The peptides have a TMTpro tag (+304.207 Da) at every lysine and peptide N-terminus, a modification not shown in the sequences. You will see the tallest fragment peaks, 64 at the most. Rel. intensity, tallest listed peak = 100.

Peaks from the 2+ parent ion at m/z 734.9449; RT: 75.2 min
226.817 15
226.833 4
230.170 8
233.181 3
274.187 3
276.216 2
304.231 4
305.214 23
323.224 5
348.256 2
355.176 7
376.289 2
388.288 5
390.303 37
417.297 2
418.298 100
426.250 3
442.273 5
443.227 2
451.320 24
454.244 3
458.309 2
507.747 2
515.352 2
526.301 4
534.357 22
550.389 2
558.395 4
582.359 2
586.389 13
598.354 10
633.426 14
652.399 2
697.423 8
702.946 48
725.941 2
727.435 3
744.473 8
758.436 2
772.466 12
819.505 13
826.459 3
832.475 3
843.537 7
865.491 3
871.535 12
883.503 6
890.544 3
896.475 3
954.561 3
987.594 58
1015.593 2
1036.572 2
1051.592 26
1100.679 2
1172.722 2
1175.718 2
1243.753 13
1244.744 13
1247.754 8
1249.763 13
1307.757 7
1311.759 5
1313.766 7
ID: LPAWVM[Oxidation]K
Probability correct: 0.99
Alternative assignments: none close
Mods: oxidation on M6
Formula: C57[13C]14H115N11[15N]4O15S
Precursor mass error: -1.1 ppm
Matched intensity: 74%
Cleavages seen: 6 of 6
Observed mass: 1467.875 Da
Order taken from the database: none
Fragment assignments: y1+ = 451.320 | y2+ = 598.354 | y3+ = 697.423 | y4+ = 883.503 | y6+ = 1051.592 | y6++ = 526.301 | b1+ = 418.298 | b2+ = 515.352 | b3+ = 586.389 | b4+ = 772.466 | b5+ = 871.535 | y2-CH4SO+ = 534.357 | y3-CH4SO+ = 633.426 | y4-CH4SO+ = 819.505 | y4-H2O+ = 865.491 | y5-CH4SO+ = 890.544 | y6-CH4SO+ = 987.594 | a1+ = 390.303 | a3+ = 558.395 | a4+ = 744.473 | a5+ = 843.537 | parent-CH4SO++ = 702.946 | parent-H2O++ = 725.941 | internal PAW = 355.176 | internal PAWV = 454.244 | tag ion = 305.214

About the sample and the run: Digestion was done with trypsin. What were the spectra measured on? Orbitrap Fusion Lumos.